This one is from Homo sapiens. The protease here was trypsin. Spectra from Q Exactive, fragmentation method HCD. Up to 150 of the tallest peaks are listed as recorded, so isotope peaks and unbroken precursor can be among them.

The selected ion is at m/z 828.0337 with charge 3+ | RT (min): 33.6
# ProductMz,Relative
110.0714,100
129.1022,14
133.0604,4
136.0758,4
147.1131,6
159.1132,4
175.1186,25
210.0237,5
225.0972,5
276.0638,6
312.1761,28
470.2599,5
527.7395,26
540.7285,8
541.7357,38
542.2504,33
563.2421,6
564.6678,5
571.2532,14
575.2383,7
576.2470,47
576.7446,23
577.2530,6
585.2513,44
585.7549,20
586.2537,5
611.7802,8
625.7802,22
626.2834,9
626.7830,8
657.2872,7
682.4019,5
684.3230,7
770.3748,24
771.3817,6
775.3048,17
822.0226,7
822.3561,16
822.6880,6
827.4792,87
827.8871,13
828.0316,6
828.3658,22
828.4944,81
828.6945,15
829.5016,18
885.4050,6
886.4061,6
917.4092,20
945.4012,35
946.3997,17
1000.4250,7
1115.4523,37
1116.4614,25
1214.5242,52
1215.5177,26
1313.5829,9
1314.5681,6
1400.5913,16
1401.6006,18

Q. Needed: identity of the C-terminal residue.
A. Arginine (R).

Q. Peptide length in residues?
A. Its length is 21 residues.

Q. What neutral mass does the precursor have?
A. 2481.079 Da, from (m/z − 1.00728) × 3.

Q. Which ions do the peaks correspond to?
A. 175.12 [y(1) +R]; 312.18 [y(2) +H]; 657.29 [y(5) +DTE]; 770.37 [y(6) +L]; 885.41 [y(7) +D]; 1000.43 [y(8) +D]; 1115.45 [y(9) +D]; 1214.52 [y(10) +V]; 1313.58 [y(11) +V]; 276.06 [b(2) +DC[Carbamidomethyl]]; 775.30 [b(6)]; 945.40 [b(8) +GL]; 541.74 [b(9)²⁺ +H]; 585.25 [b(10)²⁺ +S]; 684.32 [b(12)²⁺ +VV]; 576.25 [b(10)-H2O²⁺]; 625.78 [b(11)-H2O²⁺]; 917.41 [a(8)]; 822.02 [precursor-H2O³⁺]; 822.36 [precursor-NH3³⁺]; 828.03 [precursor³⁺]; 225.10 [int(HS)]; 110.07 [imm H]; 576.74 [b(10)-H2O²⁺+i]; 585.75 [b(10)²⁺+i]; 586.25 [b(10)²⁺+2i]; 626.28 [b(11)-H2O²⁺+i]; 626.78 [b(11)-H2O²⁺+2i]; 771.38 [y(6)+i]; 822.69 [precursor-NH3³⁺+i]; 886.41 [y(7)+i]; 946.40 [b(8)+i]; 1116.46 [y(9)+i]; 1215.52 [y(10)+i]

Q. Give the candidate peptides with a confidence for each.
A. DC[Carbamidomethyl]VERN[Deamidated]GLHSVVDDDLDTEHR
Reliability: probable, 95%
Not ruled out: none in contention